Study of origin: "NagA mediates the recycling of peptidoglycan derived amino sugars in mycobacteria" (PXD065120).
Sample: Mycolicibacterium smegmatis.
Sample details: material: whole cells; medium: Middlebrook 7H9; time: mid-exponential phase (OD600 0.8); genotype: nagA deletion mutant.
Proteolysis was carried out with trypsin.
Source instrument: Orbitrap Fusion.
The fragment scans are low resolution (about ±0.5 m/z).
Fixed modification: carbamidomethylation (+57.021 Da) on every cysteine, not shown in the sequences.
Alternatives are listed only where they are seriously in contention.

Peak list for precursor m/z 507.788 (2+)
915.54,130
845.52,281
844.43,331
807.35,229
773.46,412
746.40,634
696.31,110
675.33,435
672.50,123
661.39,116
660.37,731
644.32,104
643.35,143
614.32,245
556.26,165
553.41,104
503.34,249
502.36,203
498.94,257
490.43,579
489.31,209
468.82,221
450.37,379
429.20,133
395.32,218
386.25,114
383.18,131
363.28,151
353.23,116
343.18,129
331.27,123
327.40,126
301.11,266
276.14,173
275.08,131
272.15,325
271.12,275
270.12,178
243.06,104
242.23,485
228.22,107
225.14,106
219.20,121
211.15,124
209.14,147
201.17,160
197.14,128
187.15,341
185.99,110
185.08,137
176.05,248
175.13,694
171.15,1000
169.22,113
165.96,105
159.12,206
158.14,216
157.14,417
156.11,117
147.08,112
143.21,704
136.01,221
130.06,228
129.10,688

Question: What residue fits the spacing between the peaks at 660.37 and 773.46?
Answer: The spacing comes out at 113.09. That corresponds to leucine or isoleucine (L/I), residue mass 113.08.

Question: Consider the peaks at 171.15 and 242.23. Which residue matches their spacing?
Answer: The observed gap, 71.08, agrees with the residue mass of alanine (A), 71.04.

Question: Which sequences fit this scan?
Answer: VAAIGTGNVGR
Assignment confidence: 0.99
Runners-up: n/a

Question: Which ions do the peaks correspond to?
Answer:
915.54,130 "y10"
845.52,281 "?"
844.43,331 "y9"
807.35,229 "?"
773.46,412 "y8"
746.40,634 "?"
696.31,110 "?"
675.33,435 "?"
672.50,123 "?"
661.39,116 "y7 isotope"
660.37,731 "y7"
644.32,104 "?"
643.35,143 "y7-17"
614.32,245 "?"
556.26,165 "?"
553.41,104 "?"
503.34,249 "?"
502.36,203 "y5"
498.94,257 "precursor-18(2+)"
490.43,579 "?"
489.31,209 "?"
468.82,221 "?"
450.37,379 "?"
429.20,133 "?"
395.32,218 "?"
386.25,114 "?"
383.18,131 "?"
363.28,151 "?"
353.23,116 "?"
343.18,129 "?"
331.27,123 "y3"
327.40,126 "?"
301.11,266 "?"
276.14,173 "?"
275.08,131 "?"
272.15,325 "?"
271.12,275 "?"
270.12,178 "?"
243.06,104 "?"
242.23,485 "b3"
228.22,107 "?"
225.14,106 "?"
219.20,121 "?"
211.15,124 "?"
209.14,147 "?"
201.17,160 "?"
197.14,128 "?"
187.15,341 "?"
185.99,110 "?"
185.08,137 "?"
176.05,248 "?"
175.13,694 "y1"
171.15,1000 "b2"
169.22,113 "?"
165.96,105 "?"
159.12,206 "?"
158.14,216 "?"
157.14,417 "y1-18"
156.11,117 "?"
147.08,112 "?"
143.21,704 "a2"
136.01,221 "?"
130.06,228 "?"
129.10,688 "?"